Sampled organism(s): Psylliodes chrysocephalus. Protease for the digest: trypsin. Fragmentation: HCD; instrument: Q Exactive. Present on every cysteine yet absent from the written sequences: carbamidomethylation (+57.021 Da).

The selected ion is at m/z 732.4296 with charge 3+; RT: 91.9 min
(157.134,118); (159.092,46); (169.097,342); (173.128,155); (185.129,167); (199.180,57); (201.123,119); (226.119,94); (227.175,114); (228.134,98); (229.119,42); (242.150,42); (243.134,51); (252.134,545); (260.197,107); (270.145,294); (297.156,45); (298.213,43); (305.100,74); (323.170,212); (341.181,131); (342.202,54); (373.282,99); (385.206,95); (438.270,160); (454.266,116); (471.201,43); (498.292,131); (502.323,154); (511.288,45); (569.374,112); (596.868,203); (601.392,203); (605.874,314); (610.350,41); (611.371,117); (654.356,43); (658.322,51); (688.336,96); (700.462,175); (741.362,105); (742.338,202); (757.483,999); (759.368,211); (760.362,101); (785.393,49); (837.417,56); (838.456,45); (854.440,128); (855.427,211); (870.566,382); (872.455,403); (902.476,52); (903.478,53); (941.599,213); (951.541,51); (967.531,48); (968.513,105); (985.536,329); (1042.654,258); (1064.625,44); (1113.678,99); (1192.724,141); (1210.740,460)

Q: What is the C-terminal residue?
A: Lysine, symbol K.

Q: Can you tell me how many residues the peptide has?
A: Its length is 21 residues.

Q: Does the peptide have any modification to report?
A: The answer is no.

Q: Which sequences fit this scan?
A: LALNMDTLIPATALGVVELIK (almost certain)

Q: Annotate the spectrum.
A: y7 757.483 | int. PAT-H2O 252.134 | y12 1210.740 | b8 872.455 | y8 870.566 | int. PA 169.097 | b9 985.536 | y12 2+ 605.874 | int. PAT 270.145 | y10 1042.654 | y9 941.599 | b7 759.368 | b8-NH3 855.427 | y12-H2O 2+ 596.868 | y5 601.392 | b7-NH3 742.338 | y6 700.462 | b2 185.129 | y4 502.323 | y12-H2O 1192.724 | int. PATA 341.181 | b8-H2O 854.440 | int. VE-CO 201.123 | a2 157.134 | int. PATAL 454.266 | int. LI 227.175 | y2 260.197 | b9-NH3 968.513 | b7-H2O 741.362 | y3 373.282 | y11 1113.678 | int. LN 228.134 | int. GVVE 385.206 | int. LI-CO 199.180 | int. VEL 342.202 | b6 658.322 | int. EL 243.134 | b9-H2O 967.531 | int. PATALG 511.288 | b3 298.213 | int. VE 229.119 | int. ALG 242.150

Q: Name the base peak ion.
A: What appears at m/z 757.483 is y7, namely the last 7 residues (GVVELIK), charge 1+.

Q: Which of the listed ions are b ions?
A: b2, b3, b6, b7, b8 and b9.